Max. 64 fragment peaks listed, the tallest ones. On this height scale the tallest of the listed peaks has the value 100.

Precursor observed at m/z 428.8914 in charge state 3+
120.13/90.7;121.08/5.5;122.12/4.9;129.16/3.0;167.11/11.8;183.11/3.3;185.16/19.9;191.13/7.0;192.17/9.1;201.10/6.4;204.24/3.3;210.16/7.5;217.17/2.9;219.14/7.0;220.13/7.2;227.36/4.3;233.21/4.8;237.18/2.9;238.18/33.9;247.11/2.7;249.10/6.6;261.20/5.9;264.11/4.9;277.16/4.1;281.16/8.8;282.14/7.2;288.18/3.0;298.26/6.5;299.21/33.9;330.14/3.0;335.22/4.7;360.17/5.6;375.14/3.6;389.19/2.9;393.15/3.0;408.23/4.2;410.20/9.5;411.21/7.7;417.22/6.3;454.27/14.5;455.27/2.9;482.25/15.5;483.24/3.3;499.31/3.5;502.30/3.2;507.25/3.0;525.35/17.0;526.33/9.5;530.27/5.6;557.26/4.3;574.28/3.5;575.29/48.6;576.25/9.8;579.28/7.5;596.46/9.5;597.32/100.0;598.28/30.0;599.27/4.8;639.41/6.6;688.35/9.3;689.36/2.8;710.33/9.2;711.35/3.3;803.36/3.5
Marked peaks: 185.16: y(1)+; 299.21: y(2)+; 575.29: y(4)+; 688.35: y(5)+; 803.36: y(6)+; 238.18: b(2)+; 335.22: b(3)+; 482.25: b(4)+; 597.32: b(5)+; 710.33: b(6)+; 167.11: y(1)-H2O+; 281.16: y(2)-H2O+; 410.20: y(3)-H2O+; 557.26: y(4)-H2O+; 220.13: b(2)-H2O+; 579.28: b(5)-H2O+; 210.16: a(2)+; 454.27: a(4)+; 120.13: imm(F); 483.24: b(4)+ iso1; 576.25: y(4)+ iso1; 598.28: b(5)+ iso1; 689.36: y(5)+ iso1; 711.35: b(6)+ iso1
Candidates, best first:
#1 R(+10)APFDLFENR(+10): high
Elemental formula: C45[13C]12H85N9[15N]8O16 | Theoretical neutral mass: 1283.6526 Da | Mass error: -0.1 ppm | Bonds covered: 7 of 9 | Protein: Heat shock protein HSP 90-alpha (HSP90AA1, P07900)

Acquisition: Source species: Homo sapiens. The spectra were recorded on Orbitrap Fusion. Fragment tolerance: 0.5 m/z.